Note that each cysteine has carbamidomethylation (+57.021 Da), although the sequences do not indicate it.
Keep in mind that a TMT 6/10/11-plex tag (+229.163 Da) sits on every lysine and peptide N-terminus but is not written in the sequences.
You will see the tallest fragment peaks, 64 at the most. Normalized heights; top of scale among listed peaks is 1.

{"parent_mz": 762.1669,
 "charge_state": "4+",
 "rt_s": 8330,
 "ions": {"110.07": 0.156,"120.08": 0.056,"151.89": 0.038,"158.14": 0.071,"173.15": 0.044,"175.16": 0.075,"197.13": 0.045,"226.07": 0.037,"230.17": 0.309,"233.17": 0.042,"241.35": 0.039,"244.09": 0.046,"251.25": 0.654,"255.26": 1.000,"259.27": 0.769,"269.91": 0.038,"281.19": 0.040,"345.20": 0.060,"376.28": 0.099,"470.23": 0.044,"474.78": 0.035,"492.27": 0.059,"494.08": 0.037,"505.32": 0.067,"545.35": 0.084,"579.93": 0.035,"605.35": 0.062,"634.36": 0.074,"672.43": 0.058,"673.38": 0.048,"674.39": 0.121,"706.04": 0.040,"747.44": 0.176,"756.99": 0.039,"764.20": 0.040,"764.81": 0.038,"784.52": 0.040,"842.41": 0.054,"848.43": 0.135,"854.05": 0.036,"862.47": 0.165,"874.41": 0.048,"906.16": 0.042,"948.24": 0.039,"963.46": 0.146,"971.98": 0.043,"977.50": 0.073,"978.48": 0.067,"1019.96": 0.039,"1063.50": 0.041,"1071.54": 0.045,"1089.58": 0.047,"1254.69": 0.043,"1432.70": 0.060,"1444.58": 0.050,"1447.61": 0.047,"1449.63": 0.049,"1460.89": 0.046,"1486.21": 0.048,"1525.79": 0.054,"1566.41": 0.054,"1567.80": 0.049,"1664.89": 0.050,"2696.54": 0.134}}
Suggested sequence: DFLQDDKYKEVDDIEEK (99%)
PTMs: only the fixed ones
Chemical formula: C125[13C]16H221N25[15N]4O44
Theoretical neutral mass: 3044.6365 Da
Bonds covered: 11 of 16
Protein's organism: Mytilus galloprovincialis
Observed mass: 3044.638 Da
Stretches of unproven order: Q4-D5, K7-V11
Annotated peaks:
m/z 376.28: y(1)
m/z 505.32: y(2)
m/z 634.36: y(3)
m/z 747.44: y(4)
m/z 862.47: y(5)
m/z 977.50: y(6)
m/z 345.20: b(1)
m/z 492.27: b(2)
m/z 605.35: b(3)
m/z 848.43: b(5)
m/z 963.46: b(6)
m/z 120.08: immonium F
m/z 230.17: intact tag

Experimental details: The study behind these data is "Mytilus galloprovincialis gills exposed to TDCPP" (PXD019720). Sample from Mytilus galloprovincialis. Experimental condition: run type: fraction series; material: gills; mixed conditions: control, solvent control (acetone) and TDCPP 10 µg/L at 7 and 28 days; extract: high pH reversed-phase peptide fraction; fraction: fraction 3. Protease: trypsin. Analysis was carried out on LTQ Orbitrap Elite.